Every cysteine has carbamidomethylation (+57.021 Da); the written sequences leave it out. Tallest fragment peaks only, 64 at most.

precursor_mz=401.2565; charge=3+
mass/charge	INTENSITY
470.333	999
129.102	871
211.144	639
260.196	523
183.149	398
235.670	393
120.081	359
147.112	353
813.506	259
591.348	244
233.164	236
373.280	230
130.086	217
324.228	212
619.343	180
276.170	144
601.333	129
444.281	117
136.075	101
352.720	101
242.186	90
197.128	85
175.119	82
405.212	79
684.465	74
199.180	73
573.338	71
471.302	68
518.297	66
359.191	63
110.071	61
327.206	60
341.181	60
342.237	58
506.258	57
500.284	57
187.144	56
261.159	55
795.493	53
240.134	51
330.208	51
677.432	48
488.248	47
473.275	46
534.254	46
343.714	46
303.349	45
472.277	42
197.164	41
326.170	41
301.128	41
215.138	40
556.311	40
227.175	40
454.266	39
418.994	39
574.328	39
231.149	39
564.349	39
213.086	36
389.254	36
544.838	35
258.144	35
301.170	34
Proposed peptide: IFKETIPLLK
Assignment confidence: confident, 99%
Modifications: none
Elemental formula: C59H100N12O14
Precursor error: -0.4 ppm
Matched intensity: 85%
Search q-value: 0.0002
Neutral mass: 1200.748 Da
Explained peaks: immonium F = 120.081, y1-H2O = 129.102, y1-NH3 = 130.086, y1 = 147.112, IP-CO internal = 183.149, y3^2 = 187.144, TI-H2O internal = 197.128, LL-CO internal = 199.180, IP internal = 211.144, TI internal = 215.138, LL internal = 227.175, a2 = 233.164, y4^2 = 235.670, KE-H2O internal = 240.134, y2-H2O = 242.186, KE internal = 258.144, y2 = 260.196, b2 = 261.159, FK internal = 276.170, b5-H2O^2 = 301.170, IPL internal = 324.228, KET-H2O internal = 341.181, KET internal = 359.191, y3 = 373.280, b3 = 389.254, FKE internal = 405.212, y4 = 470.333, y8^2 = 471.302, KETI internal = 472.277, b4-H2O = 500.284, FKET internal = 506.258, b4 = 518.297, y9^2 = 544.838, a5 = 591.348, b5-H2O = 601.333, b5 = 619.343, y6 = 684.465, y7-H2O = 795.493, y7 = 813.506

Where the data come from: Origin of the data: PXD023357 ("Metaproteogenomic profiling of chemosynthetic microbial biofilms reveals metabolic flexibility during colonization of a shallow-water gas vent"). The sample: organism: microbial mat metagenome (Epsilon- and Gammaproteobacteria); material: filamentous microbial biofilm; setting: shallow-water marine gas vent, about 3 m depth; extract: total protein, Laemmli buffer and urea, in-gel trypsin digest; method: label-free nanoLC-MS/MS, C18, Q Exactive HF, data-dependent acquisition. The sample was digested using trypsin.